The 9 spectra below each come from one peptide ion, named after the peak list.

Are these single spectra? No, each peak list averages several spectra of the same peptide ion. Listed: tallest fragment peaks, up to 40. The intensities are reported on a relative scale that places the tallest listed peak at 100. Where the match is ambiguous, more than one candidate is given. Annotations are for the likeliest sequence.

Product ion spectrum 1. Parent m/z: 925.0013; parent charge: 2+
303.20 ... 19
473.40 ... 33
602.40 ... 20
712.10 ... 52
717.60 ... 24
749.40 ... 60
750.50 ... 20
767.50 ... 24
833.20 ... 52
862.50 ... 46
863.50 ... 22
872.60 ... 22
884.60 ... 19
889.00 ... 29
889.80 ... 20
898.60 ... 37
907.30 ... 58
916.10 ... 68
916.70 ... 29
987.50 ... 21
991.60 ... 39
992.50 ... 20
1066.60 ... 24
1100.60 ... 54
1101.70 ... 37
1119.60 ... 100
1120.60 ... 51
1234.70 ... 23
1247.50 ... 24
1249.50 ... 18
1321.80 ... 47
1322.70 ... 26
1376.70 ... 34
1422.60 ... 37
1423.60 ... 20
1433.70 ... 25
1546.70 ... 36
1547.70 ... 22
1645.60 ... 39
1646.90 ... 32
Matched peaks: 303.20 y(3), 473.40 y(5), 602.40 y(6), 749.40 y(7), 862.50 y(8), 991.60 y(9), 1119.60 y(10), 1234.70 y(11), 1321.80 y(12), 1422.60 y(13), 712.10 y(13)++, 833.20 y(15)++, 987.50 b(9), 1100.60 b(10), 1247.50 b(11), 1376.70 b(12), 1433.70 b(13), 717.60 b(13)++, 1546.70 b(14), 767.50 y(14)-H2O++, 916.10 precursor-H2O++, 750.50 y(7) iso1, 863.50 y(8) iso1, 992.50 y(9) iso1, 1101.70 b(10) iso1, 1120.60 y(10) iso1, 1322.70 y(12) iso1, 1423.60 y(13) iso1, 1547.70 b(14) iso1
Putative peptide: ALLETSDKEIFEGIVGK (very high)

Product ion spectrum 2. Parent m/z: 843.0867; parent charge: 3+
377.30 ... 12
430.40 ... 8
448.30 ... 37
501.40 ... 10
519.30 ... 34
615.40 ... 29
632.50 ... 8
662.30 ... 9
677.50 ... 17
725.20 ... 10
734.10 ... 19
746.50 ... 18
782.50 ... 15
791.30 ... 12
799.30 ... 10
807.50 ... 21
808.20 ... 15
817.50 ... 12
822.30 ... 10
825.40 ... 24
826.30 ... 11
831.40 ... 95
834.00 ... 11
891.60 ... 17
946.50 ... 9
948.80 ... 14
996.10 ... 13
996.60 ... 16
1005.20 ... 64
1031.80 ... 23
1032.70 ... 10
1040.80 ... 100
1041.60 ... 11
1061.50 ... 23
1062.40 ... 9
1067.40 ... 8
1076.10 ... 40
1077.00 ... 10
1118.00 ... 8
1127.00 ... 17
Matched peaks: 377.30 y(3), 448.30 y(4), 519.30 y(5), 632.50 y(6), 746.50 y(7), 817.50 y(8), 946.50 y(9), 1061.50 y(10), 677.50 b(11)++, 734.10 b(12)++, 791.30 b(13)++, 891.60 b(15)++, 948.80 b(16)++, 1005.20 b(17)++, 1040.80 b(18)++, 1076.10 b(19)++, 615.40 y(6)-NH3, 807.50 y(15)-H2O++, 782.50 b(13)-H2O++, 996.10 b(17)-H2O++, 1062.40 y(10) iso1
Putative peptide: IEM(ox)LHQQSLQEIDEANIAATTR (high)

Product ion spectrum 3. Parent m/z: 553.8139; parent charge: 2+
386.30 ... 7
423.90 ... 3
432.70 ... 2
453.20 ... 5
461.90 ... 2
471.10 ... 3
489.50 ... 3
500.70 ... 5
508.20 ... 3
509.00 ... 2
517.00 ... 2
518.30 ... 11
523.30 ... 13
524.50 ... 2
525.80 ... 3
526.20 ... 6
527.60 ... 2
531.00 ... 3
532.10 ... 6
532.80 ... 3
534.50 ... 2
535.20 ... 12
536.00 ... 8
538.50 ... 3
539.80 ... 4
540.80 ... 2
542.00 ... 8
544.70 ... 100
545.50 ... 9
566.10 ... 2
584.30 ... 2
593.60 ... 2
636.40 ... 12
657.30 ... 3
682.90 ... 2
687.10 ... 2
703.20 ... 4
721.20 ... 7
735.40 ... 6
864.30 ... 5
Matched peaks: 386.30 y(4), 523.30 y(5), 636.40 y(6), 735.40 y(7), 471.10 b(4), 584.30 b(5), 721.20 b(6), 453.20 b(4)-H2O, 544.70 precursor-H2O++
Putative peptide: ELEVIHPAAK (very high)

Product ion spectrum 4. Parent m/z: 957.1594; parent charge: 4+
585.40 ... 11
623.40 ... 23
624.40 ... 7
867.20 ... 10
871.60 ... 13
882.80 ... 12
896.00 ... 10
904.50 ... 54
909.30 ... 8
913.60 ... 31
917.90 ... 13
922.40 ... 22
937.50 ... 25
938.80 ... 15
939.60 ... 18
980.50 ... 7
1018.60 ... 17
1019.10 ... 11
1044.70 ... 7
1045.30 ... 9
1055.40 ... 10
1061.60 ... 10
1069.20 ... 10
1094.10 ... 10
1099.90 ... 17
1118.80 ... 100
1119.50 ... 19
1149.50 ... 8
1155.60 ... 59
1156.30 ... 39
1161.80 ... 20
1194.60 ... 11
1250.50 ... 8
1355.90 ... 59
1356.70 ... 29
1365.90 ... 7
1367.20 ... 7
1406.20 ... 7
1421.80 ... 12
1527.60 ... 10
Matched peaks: 623.40 y(5), 585.40 y(9)++, 1055.40 y(17)++, 1355.90 y(23)++, 904.50 y(23)+++, 980.50 y(25)+++, 1527.60 y(26)++, 1018.60 y(26)+++, 1061.60 y(27)+++, 1118.80 y(29)+++, 909.30 b(18)++, 624.40 y(5) iso1
Putative peptide: ASSVQGNEDEVPDTASETEHSEIEDFHFDPYSEK (high)

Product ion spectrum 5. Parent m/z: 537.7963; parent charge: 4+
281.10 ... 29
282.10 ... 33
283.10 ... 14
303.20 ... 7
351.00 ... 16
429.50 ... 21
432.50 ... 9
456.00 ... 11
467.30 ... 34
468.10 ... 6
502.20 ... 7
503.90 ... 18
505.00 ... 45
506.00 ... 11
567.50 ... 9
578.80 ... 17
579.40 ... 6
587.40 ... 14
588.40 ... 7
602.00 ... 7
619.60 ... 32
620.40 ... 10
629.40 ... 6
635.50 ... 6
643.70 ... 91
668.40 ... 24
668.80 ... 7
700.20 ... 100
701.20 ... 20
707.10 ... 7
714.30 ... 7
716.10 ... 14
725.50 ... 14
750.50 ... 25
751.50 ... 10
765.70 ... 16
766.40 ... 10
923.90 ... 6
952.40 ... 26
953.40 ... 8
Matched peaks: 303.20 y(3), 619.60 y(6), 750.50 y(7), 432.50 y(8)++, 587.40 b(5), 351.00 b(6)++, 456.00 b(8)++, 578.80 b(10)++, 643.70 b(11)++, 429.50 b(11)+++, 700.20 b(12)++, 467.30 b(12)+++, 765.70 b(13)++, 923.90 b(16)++, 952.40 b(17)++, 716.10 y(13)-H2O++, 588.40 b(5) iso1, 620.40 y(6) iso1, 751.50 y(7) iso1
Putative peptide: HHAQLLPLVFELMSTQGVK (very high)

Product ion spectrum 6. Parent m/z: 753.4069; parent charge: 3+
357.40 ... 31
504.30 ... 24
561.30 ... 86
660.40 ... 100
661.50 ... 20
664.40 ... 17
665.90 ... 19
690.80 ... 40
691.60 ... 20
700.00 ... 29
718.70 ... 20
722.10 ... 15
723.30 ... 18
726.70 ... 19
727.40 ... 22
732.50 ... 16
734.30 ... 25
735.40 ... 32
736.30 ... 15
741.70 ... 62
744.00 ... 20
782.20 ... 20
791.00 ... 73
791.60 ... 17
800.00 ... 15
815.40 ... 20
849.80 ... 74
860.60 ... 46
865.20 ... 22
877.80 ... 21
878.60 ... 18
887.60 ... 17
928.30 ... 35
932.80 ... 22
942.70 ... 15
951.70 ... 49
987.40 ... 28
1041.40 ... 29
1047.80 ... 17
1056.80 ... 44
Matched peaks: 357.40 y(3), 504.30 y(4), 561.30 y(5), 660.40 y(6), 860.60 y(8), 665.90 y(13)++, 865.20 y(17)++, 928.30 b(10), 1041.40 b(11), 664.40 b(14)++, 700.00 b(15)++, 800.00 b(17)++, 849.80 b(18)++, 951.70 b(20)++, 1056.80 b(22)++, 690.80 b(15)-H2O++, 791.00 b(17)-H2O++, 942.70 b(20)-H2O++, 1047.80 b(22)-H2O++, 815.40 b(9) or y(16)++, 661.50 y(6) iso1
Putative peptide: AGNSSLVEGILGQTASIVGM(ox)PLK (high)

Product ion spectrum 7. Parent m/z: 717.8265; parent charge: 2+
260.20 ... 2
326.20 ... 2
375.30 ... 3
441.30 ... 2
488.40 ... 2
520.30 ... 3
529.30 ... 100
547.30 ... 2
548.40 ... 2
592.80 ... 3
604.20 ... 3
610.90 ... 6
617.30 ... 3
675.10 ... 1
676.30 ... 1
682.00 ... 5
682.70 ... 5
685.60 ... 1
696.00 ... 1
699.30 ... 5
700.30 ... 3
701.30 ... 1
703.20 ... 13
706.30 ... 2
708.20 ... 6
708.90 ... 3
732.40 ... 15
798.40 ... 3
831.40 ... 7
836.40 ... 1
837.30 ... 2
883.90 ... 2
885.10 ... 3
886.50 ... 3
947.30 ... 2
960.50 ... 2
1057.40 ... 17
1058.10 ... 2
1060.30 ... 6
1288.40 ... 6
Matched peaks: 260.20 y(2), 375.30 y(3), 617.30 y(5), 732.40 y(6), 831.40 y(7), 960.50 y(8), 1057.40 y(9), 529.30 y(9)++, 610.90 y(10)++, 604.20 b(5), 703.20 b(6), 947.30 b(8), 1060.30 b(9), 1288.40 b(11), 520.30 y(9)-H2O++, 708.90 precursor-H2O++
Putative peptide: C(pyrocam)AYPEVDEIDLK (very high)

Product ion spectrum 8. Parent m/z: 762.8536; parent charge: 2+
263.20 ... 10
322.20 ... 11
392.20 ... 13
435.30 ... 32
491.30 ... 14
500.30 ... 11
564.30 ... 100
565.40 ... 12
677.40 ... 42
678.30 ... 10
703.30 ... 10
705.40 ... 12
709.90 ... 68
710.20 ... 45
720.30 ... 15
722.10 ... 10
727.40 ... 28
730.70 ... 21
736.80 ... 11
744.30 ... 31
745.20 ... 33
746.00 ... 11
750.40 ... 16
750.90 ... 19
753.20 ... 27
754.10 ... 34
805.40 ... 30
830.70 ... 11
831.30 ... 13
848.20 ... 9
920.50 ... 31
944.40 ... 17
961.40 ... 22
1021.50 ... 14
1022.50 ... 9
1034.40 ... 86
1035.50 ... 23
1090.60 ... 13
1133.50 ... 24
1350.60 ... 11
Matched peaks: 322.20 y(2), 435.30 y(3), 564.30 y(4), 677.40 y(5), 805.40 y(6), 920.50 y(7), 1034.40 y(8), 1133.50 y(9), 263.20 b(2), 392.20 b(3), 491.30 b(4), 720.30 b(6), 961.40 b(8), 1090.60 b(9), 1350.60 b(11), 703.30 b(6)-NH3, 831.30 b(7)-NH3, 944.40 b(8)-NH3, 754.10 precursor-H2O++, 565.40 y(4) iso1, 678.30 y(5) iso1, 1035.50 y(8) iso1
Putative peptide: FDEVNDQIELM(ox)R (very high)

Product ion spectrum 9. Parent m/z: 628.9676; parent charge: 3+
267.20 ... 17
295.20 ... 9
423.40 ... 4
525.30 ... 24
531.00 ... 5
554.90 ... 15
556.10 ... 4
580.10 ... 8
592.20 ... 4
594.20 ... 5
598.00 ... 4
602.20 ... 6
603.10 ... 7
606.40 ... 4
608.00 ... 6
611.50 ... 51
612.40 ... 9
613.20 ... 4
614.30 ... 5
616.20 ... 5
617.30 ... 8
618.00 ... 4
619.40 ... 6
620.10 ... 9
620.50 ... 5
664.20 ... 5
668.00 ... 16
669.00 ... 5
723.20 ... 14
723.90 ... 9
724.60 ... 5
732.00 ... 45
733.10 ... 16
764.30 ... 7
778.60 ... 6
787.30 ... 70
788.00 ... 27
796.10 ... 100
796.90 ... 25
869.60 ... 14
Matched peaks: 764.30 y(5), 554.90 y(8)++, 611.50 y(9)++, 668.00 y(10)++, 732.00 y(11)++, 796.10 y(12)++, 869.60 y(13)++, 580.10 y(13)+++, 423.40 b(3), 664.20 b(5), 787.30 b(12)++, 267.20 a(2), 295.20 b(2) or y(2)-NH3, 617.30 y(4)-H2O or b(10)-H2O++
Putative peptide: FFQQIIC(cam)AIEYC(cam)HR (very high)

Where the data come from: Species sampled: Schizosaccharomyces pombe. Ion dissociation was performed by CID. Fragment tolerance: 0.5 m/z.